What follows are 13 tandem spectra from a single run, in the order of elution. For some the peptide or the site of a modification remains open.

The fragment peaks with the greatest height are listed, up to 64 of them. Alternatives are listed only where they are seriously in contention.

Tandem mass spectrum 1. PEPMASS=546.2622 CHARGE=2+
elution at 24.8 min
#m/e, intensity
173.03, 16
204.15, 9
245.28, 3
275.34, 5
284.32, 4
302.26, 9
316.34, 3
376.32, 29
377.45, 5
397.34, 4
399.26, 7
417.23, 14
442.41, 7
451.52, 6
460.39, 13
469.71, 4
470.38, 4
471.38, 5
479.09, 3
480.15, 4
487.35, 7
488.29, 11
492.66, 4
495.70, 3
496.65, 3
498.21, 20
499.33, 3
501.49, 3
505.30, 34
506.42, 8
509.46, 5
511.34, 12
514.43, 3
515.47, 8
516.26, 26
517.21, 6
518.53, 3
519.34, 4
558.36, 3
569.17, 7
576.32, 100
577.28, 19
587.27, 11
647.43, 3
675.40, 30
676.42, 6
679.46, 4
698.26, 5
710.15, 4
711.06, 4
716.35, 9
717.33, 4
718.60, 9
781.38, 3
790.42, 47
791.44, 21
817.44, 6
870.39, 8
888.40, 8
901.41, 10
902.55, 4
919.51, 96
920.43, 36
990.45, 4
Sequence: [-17.0265]-QFDMAVLER, 0.45
Fragment matches:
y3-H2O	399.26
y3	417.23
b4-H2O	487.35
b4-NH3	488.29
b4	505.30
b4 iso1	506.42
y4	516.26
y4 iso1	517.21
b5-H2O	558.36
b5	576.32
b5 iso1	577.28
y5	587.27
b6	675.40
b6 iso1	676.42
y6	718.60

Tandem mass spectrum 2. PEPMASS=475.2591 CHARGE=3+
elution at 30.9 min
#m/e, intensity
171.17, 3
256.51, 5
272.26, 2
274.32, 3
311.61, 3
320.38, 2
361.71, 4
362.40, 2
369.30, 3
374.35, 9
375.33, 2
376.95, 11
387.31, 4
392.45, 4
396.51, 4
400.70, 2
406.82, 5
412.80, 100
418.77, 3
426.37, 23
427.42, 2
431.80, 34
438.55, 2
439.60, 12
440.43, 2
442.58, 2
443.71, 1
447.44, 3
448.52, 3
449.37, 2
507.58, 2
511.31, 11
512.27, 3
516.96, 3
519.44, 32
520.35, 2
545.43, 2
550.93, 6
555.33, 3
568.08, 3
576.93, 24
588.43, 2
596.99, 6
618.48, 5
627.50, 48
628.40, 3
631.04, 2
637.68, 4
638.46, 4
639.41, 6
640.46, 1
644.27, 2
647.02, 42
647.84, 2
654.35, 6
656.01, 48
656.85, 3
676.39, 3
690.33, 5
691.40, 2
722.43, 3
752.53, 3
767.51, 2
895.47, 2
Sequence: LGTDSVVIQHGAAR, 0.99
Fragment matches:
b2	171.17
b4-H2O	369.30
y4	374.35
y4 iso1	375.33
y7(2+)	376.95
b4	387.31
y8(2+)	426.37
y5	511.31
y5 iso1	512.27
y10(2+)	519.44
b6-H2O	555.33
y11(2+)	576.93
y12(2+)	627.50
y6	639.41
y6 iso1	640.46
y13-H2O(2+)	647.02
y13(2+)	656.01
y7	752.53

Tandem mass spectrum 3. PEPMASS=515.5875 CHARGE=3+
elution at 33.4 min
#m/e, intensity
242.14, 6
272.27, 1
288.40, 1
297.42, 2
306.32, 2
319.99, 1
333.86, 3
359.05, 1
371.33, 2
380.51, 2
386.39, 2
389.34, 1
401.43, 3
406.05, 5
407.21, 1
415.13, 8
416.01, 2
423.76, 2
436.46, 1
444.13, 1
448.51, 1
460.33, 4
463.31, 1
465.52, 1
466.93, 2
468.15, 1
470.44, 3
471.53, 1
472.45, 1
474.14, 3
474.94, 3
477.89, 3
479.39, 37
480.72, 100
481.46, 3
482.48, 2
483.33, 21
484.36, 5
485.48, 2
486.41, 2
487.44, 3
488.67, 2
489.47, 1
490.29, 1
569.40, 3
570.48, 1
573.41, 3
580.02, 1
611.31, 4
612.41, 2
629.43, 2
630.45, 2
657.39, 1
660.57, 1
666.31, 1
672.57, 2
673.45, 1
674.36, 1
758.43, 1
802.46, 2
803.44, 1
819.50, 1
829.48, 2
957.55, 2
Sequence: no peptide assigned

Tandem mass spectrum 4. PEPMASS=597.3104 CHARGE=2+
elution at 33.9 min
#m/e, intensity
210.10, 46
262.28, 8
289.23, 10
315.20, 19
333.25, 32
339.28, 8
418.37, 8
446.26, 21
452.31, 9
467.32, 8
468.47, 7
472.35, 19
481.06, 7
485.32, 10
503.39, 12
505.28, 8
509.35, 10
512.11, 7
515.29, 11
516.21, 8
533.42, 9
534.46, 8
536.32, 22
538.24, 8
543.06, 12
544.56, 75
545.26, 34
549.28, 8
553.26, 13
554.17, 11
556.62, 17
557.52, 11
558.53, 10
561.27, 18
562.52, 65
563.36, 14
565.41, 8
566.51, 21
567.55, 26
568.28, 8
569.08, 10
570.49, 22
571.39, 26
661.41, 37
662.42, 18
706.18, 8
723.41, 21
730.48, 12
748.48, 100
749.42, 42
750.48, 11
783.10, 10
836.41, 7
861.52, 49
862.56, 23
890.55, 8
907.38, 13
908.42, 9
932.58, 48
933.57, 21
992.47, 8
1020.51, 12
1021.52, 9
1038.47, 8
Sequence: C[+57.0215]TALSASTIAAK, 0.90
Fragment matches:
y3	289.23
b3-H2O	315.20
b3	333.25
a4	418.37
b4	446.26
y5-H2O	485.32
y5	503.39
a5	505.28
b5-H2O	515.29
b5	533.42
y7	661.41
y7 iso1	662.42
y8-H2O	730.48
y8	748.48
y8 iso1	749.42
y9	861.52
y9 iso1	862.56
y10	932.58
y10 iso1	933.57

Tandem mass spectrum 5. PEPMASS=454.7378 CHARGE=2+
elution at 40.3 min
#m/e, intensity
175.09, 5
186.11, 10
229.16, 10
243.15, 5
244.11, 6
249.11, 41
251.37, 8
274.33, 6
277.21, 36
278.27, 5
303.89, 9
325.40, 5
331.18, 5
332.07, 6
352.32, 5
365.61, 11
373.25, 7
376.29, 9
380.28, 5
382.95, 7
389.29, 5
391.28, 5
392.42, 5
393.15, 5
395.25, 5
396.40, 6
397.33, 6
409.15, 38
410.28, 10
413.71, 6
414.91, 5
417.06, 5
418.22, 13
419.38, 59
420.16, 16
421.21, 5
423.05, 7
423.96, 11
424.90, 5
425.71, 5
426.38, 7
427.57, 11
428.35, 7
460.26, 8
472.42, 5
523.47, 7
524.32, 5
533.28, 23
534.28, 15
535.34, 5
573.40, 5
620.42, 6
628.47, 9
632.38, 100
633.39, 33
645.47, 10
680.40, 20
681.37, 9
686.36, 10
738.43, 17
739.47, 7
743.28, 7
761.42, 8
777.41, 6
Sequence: FEVSDAIK, 0.45
Fragment matches:
y2-NH3	243.15
a2	249.11
b2	277.21
y3	331.18
b3	376.29
y5	533.28
y6	632.38
y6 iso1	633.39
y7	761.42

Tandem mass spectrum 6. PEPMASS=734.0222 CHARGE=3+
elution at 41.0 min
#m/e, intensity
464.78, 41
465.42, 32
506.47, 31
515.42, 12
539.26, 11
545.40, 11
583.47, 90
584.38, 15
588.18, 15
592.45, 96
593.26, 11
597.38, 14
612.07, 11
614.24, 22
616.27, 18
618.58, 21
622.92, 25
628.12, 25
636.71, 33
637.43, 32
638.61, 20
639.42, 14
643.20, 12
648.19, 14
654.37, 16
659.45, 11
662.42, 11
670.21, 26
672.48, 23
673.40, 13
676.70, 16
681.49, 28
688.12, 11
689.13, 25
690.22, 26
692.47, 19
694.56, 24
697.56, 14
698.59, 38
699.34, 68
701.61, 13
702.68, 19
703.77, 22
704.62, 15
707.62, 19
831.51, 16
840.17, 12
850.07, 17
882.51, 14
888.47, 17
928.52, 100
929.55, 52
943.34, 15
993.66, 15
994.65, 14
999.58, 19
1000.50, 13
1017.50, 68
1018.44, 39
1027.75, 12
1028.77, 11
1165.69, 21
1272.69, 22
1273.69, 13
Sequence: TPVSTSVTDEPGTPGNEGDLVK, 0.90
Fragment matches:
y9(2+)	464.78
y10(2+)	515.42
y12(2+)	592.45
b13(2+)	636.71
b7-H2O	654.37
b7	672.48
b7 iso1	673.40
y8	831.51
b9	888.47
y9	928.52
y9 iso1	929.55
b10-H2O	999.58
b10-H2O iso1	1000.50
b10	1017.50
b10 iso1	1018.44
b21(2+)	1027.75
b13	1272.69
b13 iso1	1273.69

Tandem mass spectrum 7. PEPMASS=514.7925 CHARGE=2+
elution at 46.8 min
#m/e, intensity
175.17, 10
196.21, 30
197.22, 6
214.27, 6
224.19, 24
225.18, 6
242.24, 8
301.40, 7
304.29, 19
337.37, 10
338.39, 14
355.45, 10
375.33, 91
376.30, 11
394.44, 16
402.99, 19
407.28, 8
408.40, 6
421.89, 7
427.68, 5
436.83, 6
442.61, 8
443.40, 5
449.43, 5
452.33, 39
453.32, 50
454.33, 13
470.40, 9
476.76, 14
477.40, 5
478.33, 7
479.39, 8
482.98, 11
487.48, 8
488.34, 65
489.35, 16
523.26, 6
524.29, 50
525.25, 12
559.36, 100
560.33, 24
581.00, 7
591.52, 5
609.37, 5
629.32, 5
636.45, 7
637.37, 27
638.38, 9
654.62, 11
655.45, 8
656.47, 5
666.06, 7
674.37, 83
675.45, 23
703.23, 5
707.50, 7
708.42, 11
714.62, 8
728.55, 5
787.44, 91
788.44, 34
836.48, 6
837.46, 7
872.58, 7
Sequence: QLLDALAER, 0.90
Fragment matches:
y1	175.17
a2	214.27
b2-H2O	224.19
b2	242.24
y2	304.29
b3-H2O	337.37
y3	375.33
y3 iso1	376.30
y7(2+)	394.44
b4-H2O	452.33
b4-NH3	453.32
b4-NH3 iso1	454.33
b4	470.40
y4	488.34
y4 iso1	489.35
b5-H2O	523.26
b5-NH3	524.29
b5-NH3 iso1	525.25
y5	559.36
y5 iso1	560.33
b6-H2O	636.45
b6-NH3	637.37
b6-NH3 iso1	638.38
y6	674.37
y6 iso1	675.45
b7-H2O	707.50
b7-NH3	708.42
y7	787.44
y7 iso1	788.44
b8-H2O	836.48
b8-NH3	837.46

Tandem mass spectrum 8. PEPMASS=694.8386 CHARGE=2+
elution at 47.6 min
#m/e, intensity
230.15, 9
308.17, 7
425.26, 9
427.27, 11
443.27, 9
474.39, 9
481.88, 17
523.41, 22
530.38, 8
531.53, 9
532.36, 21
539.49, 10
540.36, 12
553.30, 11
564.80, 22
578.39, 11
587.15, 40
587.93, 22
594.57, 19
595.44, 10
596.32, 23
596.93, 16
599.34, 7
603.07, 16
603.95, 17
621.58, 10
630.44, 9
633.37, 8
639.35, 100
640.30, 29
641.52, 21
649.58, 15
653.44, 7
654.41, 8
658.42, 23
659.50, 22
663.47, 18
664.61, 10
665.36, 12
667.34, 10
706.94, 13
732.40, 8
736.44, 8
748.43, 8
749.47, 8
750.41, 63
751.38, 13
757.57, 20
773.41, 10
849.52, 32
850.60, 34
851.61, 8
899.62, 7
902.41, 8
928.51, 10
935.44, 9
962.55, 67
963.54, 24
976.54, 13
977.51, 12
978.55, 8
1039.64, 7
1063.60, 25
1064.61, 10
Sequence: not identified

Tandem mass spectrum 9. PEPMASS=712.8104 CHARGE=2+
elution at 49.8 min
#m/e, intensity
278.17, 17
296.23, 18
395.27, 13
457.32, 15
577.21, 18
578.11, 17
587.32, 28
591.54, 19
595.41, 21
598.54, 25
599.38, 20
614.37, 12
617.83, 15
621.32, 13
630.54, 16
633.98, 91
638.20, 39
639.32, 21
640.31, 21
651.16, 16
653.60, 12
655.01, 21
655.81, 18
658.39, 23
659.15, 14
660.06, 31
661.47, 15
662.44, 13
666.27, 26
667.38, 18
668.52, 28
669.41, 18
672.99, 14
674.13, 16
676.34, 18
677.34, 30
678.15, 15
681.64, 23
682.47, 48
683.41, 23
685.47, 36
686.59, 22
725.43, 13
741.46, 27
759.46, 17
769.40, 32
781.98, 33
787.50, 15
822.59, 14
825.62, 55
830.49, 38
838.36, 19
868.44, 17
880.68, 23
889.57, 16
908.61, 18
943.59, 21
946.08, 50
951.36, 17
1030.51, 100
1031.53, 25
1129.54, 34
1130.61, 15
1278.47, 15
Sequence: unknown

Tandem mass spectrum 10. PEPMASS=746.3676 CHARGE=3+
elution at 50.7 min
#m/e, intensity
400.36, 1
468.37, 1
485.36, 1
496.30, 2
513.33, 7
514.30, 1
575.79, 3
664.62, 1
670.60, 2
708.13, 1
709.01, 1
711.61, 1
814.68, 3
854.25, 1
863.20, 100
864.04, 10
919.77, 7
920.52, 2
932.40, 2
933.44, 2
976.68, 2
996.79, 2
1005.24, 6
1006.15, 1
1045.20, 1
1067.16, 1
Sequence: DLGNLPPNLC[+57.0215]HPSYLAEQAK, 0.90
Fragment matches:
b5	513.33
b5 iso1	514.30
y15(3+)	575.79
y14(2+)	814.68
y15(2+)	863.20
y16(2+)	919.77
y18(2+)	1005.24

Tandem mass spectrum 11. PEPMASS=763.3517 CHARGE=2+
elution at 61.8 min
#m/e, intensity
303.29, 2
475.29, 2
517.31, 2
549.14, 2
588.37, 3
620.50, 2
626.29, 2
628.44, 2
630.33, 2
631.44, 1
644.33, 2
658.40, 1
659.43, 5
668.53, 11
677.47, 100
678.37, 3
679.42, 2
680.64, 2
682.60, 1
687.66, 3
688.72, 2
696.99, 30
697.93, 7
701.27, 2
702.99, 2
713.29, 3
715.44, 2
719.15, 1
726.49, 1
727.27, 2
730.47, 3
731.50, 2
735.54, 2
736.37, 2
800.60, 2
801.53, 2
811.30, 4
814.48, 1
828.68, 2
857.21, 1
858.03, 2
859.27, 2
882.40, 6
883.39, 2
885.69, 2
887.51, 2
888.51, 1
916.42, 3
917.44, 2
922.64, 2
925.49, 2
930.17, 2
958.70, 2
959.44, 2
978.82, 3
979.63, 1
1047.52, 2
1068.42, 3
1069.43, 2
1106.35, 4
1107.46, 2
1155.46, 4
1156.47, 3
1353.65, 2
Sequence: TAPTSWADFWDTK, 0.95
Fragment matches:
y11-H2O(2+)	668.53
y11(2+)	677.47
b7	715.44
y6	811.30
y7	882.40
y7 iso1	883.39
b9-H2O	959.44
y8	1068.42
y8 iso1	1069.43
y9	1155.46
y9 iso1	1156.47
y11	1353.65

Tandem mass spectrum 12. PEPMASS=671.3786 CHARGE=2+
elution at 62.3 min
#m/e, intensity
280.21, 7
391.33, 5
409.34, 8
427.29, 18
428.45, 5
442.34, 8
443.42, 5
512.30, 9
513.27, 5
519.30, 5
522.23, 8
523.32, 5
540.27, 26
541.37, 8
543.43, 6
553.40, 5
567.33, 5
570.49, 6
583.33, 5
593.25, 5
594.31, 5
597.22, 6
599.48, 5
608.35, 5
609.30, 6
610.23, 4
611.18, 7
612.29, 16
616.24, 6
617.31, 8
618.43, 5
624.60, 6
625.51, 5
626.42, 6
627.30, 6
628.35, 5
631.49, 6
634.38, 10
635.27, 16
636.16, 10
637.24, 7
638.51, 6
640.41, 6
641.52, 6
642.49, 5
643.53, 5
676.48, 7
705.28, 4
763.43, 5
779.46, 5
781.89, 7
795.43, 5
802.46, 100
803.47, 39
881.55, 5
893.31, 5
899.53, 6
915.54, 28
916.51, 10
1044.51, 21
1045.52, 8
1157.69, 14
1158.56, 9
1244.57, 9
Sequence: VQQAIPAPLNYK, 0.70
Fragment matches:
b4-H2O	409.34
b4	427.29
b4 iso1	428.45
a5	512.30
y4-H2O	519.30
b5-H2O	522.23
b5	540.27
b5 iso1	541.37
y5-NH3	617.31
y5	634.38
y7	802.46
y7 iso1	803.47
y8	915.54
y8 iso1	916.51

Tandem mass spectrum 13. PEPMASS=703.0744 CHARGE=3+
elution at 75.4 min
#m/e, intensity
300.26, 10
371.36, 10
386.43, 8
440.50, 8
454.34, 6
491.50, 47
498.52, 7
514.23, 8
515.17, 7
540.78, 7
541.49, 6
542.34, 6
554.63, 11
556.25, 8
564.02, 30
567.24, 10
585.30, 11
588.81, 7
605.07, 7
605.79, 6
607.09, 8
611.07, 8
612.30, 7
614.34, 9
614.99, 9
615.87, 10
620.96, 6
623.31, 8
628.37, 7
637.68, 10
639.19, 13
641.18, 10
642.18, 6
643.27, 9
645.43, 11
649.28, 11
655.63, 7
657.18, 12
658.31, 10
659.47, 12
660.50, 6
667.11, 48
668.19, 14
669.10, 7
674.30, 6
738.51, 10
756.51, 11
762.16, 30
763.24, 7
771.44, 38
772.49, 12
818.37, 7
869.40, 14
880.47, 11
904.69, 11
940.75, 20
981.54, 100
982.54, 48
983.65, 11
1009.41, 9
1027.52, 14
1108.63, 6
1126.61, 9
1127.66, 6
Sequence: DLAATLPVVFVPIPAEVVTR, 0.90
Fragment matches:
b3	300.26
y7(2+)	386.43
y9(2+)	491.50
b10(2+)	514.23
y10(2+)	540.78
b11(2+)	564.02
b6-H2O	567.24
b6	585.30
y11(2+)	614.34
y6	674.30
y14(2+)	762.16
y7	771.44
y7 iso1	772.49
y15(2+)	818.37
y16(2+)	869.40
b9	880.47
y17(2+)	904.69
y9	981.54
y9 iso1	982.54
b10	1027.52
b11-H2O	1108.63
b11	1126.61
b11 iso1	1127.66

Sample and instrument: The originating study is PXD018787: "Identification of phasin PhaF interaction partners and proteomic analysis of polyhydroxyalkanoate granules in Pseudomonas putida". The sample material stems from Pseudomonas putida KT2440. Conditions of this sample: strain: KT2440; material: PHA granules; medium: M63 nitrogen-limited minimal medium with 15 mM sodium octanoate; time: 24 hours; extract: sucrose gradient granule isolation. Proteolysis was carried out with trypsin. Fragmentation: CID; instrument: LTQ Orbitrap Velos. The fragment scans are low resolution (about ±0.5 m/z).